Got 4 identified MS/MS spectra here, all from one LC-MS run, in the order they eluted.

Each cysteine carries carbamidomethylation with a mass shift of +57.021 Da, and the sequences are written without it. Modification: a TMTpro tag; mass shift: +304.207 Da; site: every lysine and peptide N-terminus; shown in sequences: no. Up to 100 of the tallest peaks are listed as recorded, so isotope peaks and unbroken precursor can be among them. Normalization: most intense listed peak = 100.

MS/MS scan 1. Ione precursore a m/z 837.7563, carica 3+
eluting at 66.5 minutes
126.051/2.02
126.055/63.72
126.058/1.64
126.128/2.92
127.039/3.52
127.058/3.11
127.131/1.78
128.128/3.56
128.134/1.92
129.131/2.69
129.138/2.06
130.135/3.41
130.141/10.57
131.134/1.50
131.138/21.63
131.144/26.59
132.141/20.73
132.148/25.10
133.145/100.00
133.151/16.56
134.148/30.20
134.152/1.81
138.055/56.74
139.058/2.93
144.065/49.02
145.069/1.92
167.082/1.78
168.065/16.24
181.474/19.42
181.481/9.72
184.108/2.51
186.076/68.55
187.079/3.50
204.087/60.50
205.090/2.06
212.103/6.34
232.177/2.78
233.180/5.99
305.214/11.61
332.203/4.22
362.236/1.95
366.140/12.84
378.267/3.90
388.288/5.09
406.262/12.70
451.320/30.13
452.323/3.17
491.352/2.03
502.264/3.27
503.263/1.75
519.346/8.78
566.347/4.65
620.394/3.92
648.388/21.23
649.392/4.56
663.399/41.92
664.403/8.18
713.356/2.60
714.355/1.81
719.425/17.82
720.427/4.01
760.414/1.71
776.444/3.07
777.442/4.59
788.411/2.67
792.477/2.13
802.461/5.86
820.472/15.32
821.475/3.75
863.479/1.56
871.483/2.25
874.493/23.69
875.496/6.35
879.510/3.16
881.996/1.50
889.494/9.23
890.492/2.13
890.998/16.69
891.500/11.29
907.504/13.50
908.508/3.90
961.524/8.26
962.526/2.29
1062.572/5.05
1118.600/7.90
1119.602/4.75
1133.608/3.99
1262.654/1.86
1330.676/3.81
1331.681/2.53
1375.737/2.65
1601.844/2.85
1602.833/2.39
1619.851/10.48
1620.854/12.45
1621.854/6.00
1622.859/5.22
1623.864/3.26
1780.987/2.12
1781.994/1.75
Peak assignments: 133.145 = tag reporter | 186.076 = oxonium HexNAc-H2O | 204.087 = oxonium HexNAc | 138.055 = oxonium HexNAc fragment | 144.065 = oxonium HexNAc fragment | 663.399 = y3 | 134.148 = tag reporter | 451.320 = y1 | 131.144 = tag reporter | 132.148 = tag reporter | 874.493 = y5 | 131.138 = tag reporter | 648.388 = b3 | 132.141 = tag reporter | 719.425 = b4 | 890.998 = Y0²⁺ | 133.151 = tag reporter | 168.065 = oxonium HexNAc-2H2O | 820.472 = b5 | 907.504 = b6 | 366.140 = oxonium HexHexNAc | 406.262 = b1 | 305.214 = intact tag | 891.500 = Y0²⁺ 13C | 130.141 = tag reporter | 889.494 = b6-H2O | 519.346 = b2 | 961.524 = y6 | 664.403 = y3 13C | 1118.600 = b8 | 875.496 = y5 13C | 212.103 = internal PN | 802.461 = b5-H2O | 1062.572 = y7 | 1119.602 = b8 13C | 566.347 = y2 | 777.442 = y4 | 649.392 = b3 13C | 332.203 = y3²⁺ | 720.427 = b4 13C | 1133.608 = y8 | 620.394 = a3 | 378.267 = a1 | 908.508 = b6 13C | 1330.676 = b10 | 821.475 = b5 13C | 128.128 = tag reporter | 187.079 = oxonium HexNAc-H2O 13C | 130.135 = tag reporter | 452.323 = y1 13C | 879.510 = a6 | 139.058 = oxonium HexNAc fragment 13C | 126.128 = tag reporter | 129.131 = tag reporter | 1375.737 = y10 | 1331.681 = b10 13C | 184.108 = internal PN-CO | 962.526 = y6 13C | 792.477 = a5 | 890.492 = b6-H2O 13C | 1780.987 = Y0 | 129.138 = tag reporter | 205.090 = oxonium HexNAc 13C | 491.352 = a2 | 145.069 = oxonium HexNAc fragment 13C | 128.134 = tag reporter | 1262.654 = y9 | 134.152 = tag reporter | 127.131 = tag reporter | 1781.994 = Y0 13C | 760.414 = y4-NH3 | 131.134 = tag reporter
Peptide candidates:
1) TLEATSPNPDK + O-linked sugar of composition HexNAc2Hex2 (+730.264 Da) (site open) (prob. 0.90)

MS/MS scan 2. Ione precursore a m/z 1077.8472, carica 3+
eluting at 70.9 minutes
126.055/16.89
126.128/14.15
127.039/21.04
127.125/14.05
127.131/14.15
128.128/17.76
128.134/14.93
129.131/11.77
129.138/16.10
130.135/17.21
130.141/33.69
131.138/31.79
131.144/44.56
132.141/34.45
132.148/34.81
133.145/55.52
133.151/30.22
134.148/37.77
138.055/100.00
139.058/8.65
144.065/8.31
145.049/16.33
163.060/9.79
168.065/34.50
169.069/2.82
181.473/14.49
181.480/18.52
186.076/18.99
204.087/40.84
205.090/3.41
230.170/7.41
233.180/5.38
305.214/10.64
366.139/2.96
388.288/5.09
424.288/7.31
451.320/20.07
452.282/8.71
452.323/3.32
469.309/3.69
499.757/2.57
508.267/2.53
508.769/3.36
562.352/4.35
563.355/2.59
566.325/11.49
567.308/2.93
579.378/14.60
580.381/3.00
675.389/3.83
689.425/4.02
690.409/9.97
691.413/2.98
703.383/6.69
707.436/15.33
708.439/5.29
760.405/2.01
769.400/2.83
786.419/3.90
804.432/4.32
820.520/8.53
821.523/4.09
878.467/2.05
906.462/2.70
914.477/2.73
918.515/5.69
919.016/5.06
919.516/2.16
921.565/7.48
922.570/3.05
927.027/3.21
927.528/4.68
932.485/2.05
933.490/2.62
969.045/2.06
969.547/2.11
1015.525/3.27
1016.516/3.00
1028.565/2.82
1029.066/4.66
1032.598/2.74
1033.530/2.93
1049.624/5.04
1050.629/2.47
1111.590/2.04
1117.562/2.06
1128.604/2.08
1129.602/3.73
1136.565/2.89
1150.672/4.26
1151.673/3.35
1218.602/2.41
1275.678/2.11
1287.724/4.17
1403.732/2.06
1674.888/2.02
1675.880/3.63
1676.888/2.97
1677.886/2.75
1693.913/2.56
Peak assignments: 138.055 = oxonium HexNAc fragment | 133.145 = tag reporter | 131.144 = tag reporter | 204.087 = oxonium HexNAc | 134.148 = tag reporter | 132.148 = tag reporter | 168.065 = oxonium HexNAc-2H2O | 132.141 = tag reporter | 130.141 = tag reporter | 131.138 = tag reporter | 133.151 = tag reporter | 451.320 = y1 | 186.076 = oxonium HexNAc-H2O | 128.128 = tag reporter | 130.135 = tag reporter | 129.138 = tag reporter | 707.436 = y3 | 128.134 = tag reporter | 579.378 = y2 | 126.128 = tag reporter | 127.131 = tag reporter | 127.125 = tag reporter | 129.131 = tag reporter | 566.325 = b2 | 305.214 = intact tag | 690.409 = y3-NH3 | 452.282 = b1 | 139.058 = oxonium HexNAc fragment 13C | 820.520 = y4 | 144.065 = oxonium HexNAc fragment | 921.565 = y5 | 424.288 = a1 | 703.383 = b3 | 708.439 = y3 13C | 1049.624 = y6 | 927.528 = Y0²⁺ 13C | 1029.066 = Y1²⁺ 13C | 562.352 = y2-NH3 | 804.432 = b4 | 1150.672 = y7 | 1287.724 = y8 | 821.523 = y4 13C | 689.425 = y3-H2O | 786.419 = b4-H2O | 675.389 = a3 | 1129.602 = b7-NH3 | 205.090 = oxonium HexNAc 13C | 1151.673 = y7 13C | 452.323 = y1 13C | 1015.525 = b6-H2O | 927.027 = Y0²⁺ | 922.570 = y5 13C | 1016.516 = b6-NH3 | 580.381 = y2 13C | 691.413 = y3-NH3 13C | 366.139 = oxonium HexHexNAc | 1033.530 = b6 | 169.069 = oxonium HexNAc-2H2O 13C | 1028.565 = Y1²⁺ | 1032.598 = y6-NH3 | 914.477 = b5-H2O | 563.355 = y2-NH3 13C | 508.267 = b6-H2O²⁺ | 1050.629 = y6 13C | 1128.604 = b7-H2O | 932.485 = b5
Peptide candidates:
1) FNHTQTIQQK plus an N-glycan near 1378 Da; its composition is open (prob. 0.90)

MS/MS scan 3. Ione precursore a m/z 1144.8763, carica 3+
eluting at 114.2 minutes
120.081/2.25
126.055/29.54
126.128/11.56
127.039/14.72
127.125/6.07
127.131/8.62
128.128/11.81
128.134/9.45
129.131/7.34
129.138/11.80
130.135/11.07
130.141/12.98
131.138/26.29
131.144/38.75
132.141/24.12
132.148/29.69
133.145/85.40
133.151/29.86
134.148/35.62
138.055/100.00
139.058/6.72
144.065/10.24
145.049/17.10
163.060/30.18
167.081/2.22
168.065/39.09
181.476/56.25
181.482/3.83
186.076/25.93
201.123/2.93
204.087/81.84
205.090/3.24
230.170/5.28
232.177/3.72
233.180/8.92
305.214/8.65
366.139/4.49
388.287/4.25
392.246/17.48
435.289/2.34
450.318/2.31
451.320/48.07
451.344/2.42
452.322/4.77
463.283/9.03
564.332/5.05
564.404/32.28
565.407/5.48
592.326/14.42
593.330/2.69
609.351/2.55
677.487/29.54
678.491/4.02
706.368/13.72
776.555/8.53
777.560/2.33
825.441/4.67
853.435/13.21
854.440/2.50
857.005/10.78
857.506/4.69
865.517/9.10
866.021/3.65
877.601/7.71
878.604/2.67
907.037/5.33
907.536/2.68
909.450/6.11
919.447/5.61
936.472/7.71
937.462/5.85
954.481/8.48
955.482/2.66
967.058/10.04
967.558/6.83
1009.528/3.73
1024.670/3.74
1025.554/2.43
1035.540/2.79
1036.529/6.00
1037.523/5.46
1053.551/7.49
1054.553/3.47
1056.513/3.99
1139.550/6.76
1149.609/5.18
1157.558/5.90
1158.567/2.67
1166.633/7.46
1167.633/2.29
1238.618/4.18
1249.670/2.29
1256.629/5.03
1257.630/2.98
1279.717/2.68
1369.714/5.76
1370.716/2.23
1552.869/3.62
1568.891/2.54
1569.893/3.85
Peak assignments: 138.055 = oxonium HexNAc fragment | 133.145 = tag reporter | 204.087 = oxonium HexNAc | 451.320 = y1 | 168.065 = oxonium HexNAc-2H2O | 131.144 = tag reporter | 134.148 = tag reporter | 564.404 = y2 | 133.151 = tag reporter | 132.148 = tag reporter | 677.487 = y3 | 131.138 = tag reporter | 186.076 = oxonium HexNAc-H2O | 132.141 = tag reporter | 392.246 = b1 | 592.326 = b3 | 706.368 = b4 | 853.435 = b5 | 130.141 = tag reporter | 128.128 = tag reporter | 129.138 = tag reporter | 126.128 = tag reporter | 130.135 = tag reporter | 144.065 = oxonium HexNAc fragment | 967.058 = Y1²⁺ | 128.134 = tag reporter | 865.517 = Y0²⁺ | 463.283 = b2 | 305.214 = intact tag | 127.131 = tag reporter | 776.555 = y4 | 954.481 = b6 | 877.601 = y5 | 936.472 = b6-H2O | 1053.551 = b7 | 1166.633 = b8 | 129.131 = tag reporter | 967.558 = Y1²⁺ 13C | 139.058 = oxonium HexNAc fragment 13C | 127.125 = tag reporter | 1036.529 = b7-NH3 | 937.462 = b6-NH3 | 565.407 = y2 13C | 1037.523 = b7-NH3 13C | 1149.609 = b8-NH3 | 564.332 = a3 | 452.322 = y1 13C | 825.441 = a5 | 366.139 = oxonium HexHexNAc | 678.491 = y3 13C | 1024.670 = y6 | 866.021 = Y0²⁺ 13C | 1054.553 = b7 13C | 205.090 = oxonium HexNAc 13C | 201.123 = internal TV | 1035.540 = b7-H2O | 593.330 = b3 13C | 1279.717 = b9 | 878.604 = y5 13C | 955.482 = b6 13C | 854.440 = b5 13C | 1025.554 = a7 | 435.289 = a2 | 777.560 = y4 13C | 1167.633 = b8 13C | 120.081 = imm(F)
Peptide candidates:
1) SAEN(HexNAc2Hex8)FTVLIK (prob. 0.90)

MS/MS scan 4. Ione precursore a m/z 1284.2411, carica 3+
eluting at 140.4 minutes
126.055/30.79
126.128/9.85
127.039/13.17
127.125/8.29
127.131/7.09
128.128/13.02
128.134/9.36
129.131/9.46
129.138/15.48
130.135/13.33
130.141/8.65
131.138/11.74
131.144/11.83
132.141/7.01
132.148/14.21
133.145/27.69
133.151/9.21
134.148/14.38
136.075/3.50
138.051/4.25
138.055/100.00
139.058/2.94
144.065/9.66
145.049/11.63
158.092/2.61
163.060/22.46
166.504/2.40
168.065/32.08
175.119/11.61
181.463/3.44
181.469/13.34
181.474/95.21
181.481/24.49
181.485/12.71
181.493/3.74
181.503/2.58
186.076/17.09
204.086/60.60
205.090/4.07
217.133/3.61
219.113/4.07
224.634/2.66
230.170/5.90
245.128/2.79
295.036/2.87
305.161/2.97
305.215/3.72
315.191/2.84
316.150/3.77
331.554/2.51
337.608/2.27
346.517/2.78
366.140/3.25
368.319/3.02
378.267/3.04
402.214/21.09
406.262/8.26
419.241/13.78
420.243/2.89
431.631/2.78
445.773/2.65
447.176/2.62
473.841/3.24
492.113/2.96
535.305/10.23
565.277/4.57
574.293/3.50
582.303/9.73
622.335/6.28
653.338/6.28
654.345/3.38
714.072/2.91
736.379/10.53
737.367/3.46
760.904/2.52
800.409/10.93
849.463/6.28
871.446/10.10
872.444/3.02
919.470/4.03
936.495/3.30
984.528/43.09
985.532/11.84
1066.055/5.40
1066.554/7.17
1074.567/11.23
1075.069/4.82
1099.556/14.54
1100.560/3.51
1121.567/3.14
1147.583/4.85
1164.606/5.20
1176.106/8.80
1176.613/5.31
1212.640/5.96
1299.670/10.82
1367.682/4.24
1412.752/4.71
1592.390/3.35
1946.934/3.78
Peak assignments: 138.055 = oxonium HexNAc fragment | 204.086 = oxonium HexNAc | 984.528 = y8 | 168.065 = oxonium HexNAc-2H2O | 133.145 = tag reporter | 402.214 = y3-NH3 | 186.076 = oxonium HexNAc-H2O | 129.138 = tag reporter | 1099.556 = y9 | 134.148 = tag reporter | 132.148 = tag reporter | 419.241 = y3 | 130.135 = tag reporter | 128.128 = tag reporter | 985.532 = y8 13C | 131.144 = tag reporter | 131.138 = tag reporter | 175.119 = y1 | 1074.567 = Y0²⁺ | 800.409 = y6 | 1299.670 = y11 | 736.379 = b4 | 535.305 = b2 | 871.446 = y7 | 126.128 = tag reporter | 582.303 = y4 | 144.065 = oxonium HexNAc fragment | 129.131 = tag reporter | 128.134 = tag reporter | 133.151 = tag reporter | 1176.106 = Y1²⁺ | 130.141 = tag reporter | 127.125 = tag reporter | 406.262 = b1 | 127.131 = tag reporter | 132.141 = tag reporter | 622.335 = b3 | 653.338 = y5 | 849.463 = b5 | 1212.640 = y10 | 1176.613 = Y1²⁺ 13C | 1164.606 = b8 | 1147.583 = b8-NH3 | 1075.069 = Y0²⁺ 13C | 1412.752 = y12 | 565.277 = y4-NH3 | 205.090 = oxonium HexNAc 13C | 219.113 = internal AF | 919.470 = b6-NH3 | 316.150 = internal SID | 305.215 = intact tag | 217.133 = internal PF-CO | 1100.560 = y9 13C | 136.075 = imm(Y) | 654.345 = y5 13C | 936.495 = b6 | 366.140 = oxonium HexHexNAc | 378.267 = a1 | 872.444 = y7 13C | 305.161 = y2-NH3 | 139.058 = oxonium HexNAc fragment 13C | 420.243 = y3 13C | 245.128 = internal PF | 158.092 = y1-NH3
Peptide candidates:
1) TESN(HexNAc2Hex8)LSIDIAFAYPFR (prob. 0.90)

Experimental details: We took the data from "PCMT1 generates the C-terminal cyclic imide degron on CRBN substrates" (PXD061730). Organisms in this study: Homo sapiens and Mus musculus. Sample details: run type: fraction series; material: hippocampus; tmt channels: wild type and Crbn knockout mice (4 each); fraction: 14. The peptides result from digestion with trypsin. MS instrument: Orbitrap Eclipse | fragmentation: HCD.